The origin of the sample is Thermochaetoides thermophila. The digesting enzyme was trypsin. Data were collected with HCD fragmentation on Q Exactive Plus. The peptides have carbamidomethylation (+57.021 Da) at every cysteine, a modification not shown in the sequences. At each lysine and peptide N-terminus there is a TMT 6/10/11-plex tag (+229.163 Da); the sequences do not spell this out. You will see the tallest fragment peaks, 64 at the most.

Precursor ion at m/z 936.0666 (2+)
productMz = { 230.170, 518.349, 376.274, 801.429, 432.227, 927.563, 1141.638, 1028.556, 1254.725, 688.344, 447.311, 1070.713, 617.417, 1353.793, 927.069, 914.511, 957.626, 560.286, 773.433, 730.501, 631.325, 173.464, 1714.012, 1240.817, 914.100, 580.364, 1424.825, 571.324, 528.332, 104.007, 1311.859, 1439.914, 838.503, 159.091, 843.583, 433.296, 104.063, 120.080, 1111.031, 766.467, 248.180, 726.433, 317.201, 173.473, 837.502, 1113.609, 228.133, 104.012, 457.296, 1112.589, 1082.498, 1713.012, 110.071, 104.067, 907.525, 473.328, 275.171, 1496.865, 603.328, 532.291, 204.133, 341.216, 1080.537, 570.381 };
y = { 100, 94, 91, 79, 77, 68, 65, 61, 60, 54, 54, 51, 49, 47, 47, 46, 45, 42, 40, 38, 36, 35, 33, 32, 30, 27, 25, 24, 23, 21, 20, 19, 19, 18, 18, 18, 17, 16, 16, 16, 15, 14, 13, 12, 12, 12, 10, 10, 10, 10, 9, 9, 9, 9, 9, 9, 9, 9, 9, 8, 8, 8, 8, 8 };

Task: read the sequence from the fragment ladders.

The precursor m/z of 936.0666 at charge 2+ translates to a neutral mass of 1870.119 Da.

y series, reading in from the C-terminus, initial value water plus a proton (19.018):
y1 376.274: +357.256 = K(+229.16)
y2 447.311: +71.037 = A
y3 518.349: +71.038 = A
y4 617.417: +99.068 = V
y5 730.501: +113.084 = L/I
y6 843.583: +113.082 = L/I
y7 957.626: +114.043 = N
y8 1070.713: +113.087 = L/I
y10 1240.817: +170.104 = possibly A + V, or G + L/I (order not shown)
y11 1311.859: +71.042 = A
y12 1439.914: +128.055 = Q
Step from the final y ion to the whole peptide (MH+): 431.21 = possibly D + S, after taking off the terminal +229.16 (order not shown)

Beginning at a proton (1.007), read the b ions from the N-terminus:
b1 317.201: +316.194 = S with the terminal +229.16
b2 432.227: +115.026 = D
b3 560.286: +128.059 = Q
b4 631.325: +71.039 = A
b5 688.344: +57.019 = G
b6 801.429: +113.085 = L/I
b7 914.511: +113.082 = L/I
b8 1028.556: +114.045 = N
b9 1141.638: +113.082 = L/I
b10 1254.725: +113.087 = L/I
b11 1353.793: +99.068 = V
b12 1424.825: +71.032 = A
MH+ less water exceeds the last b ion by 428.29, corresponding to possibly A + K(+229.16) (order not shown)

The match is the peptide SDQAGILNLLVAAK. Its calculated mass is 1870.129 Da. Note that the steps do not separate L from I.

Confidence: high
Assigned peaks:
tag ion 230.170
y3 518.349
y1 376.274
b6 801.429
b2 432.227
parent-NH3^2 927.563
b9 1141.638
b8 1028.556
b10 1254.725
b5 688.344
y2 447.311
y8 1070.713
y4 617.417
b11 1353.793
parent-H2O^2 927.069
b7 914.511
y7 957.626
b3 560.286
a6 773.433
y5 730.501
b4 631.325
y10 1240.817
b12 1424.825
y11 1311.859
y12 1439.914
y6 843.583
b1 317.201
int(LN) 228.133
a4 603.328
a3 532.291
int(ILN) 341.216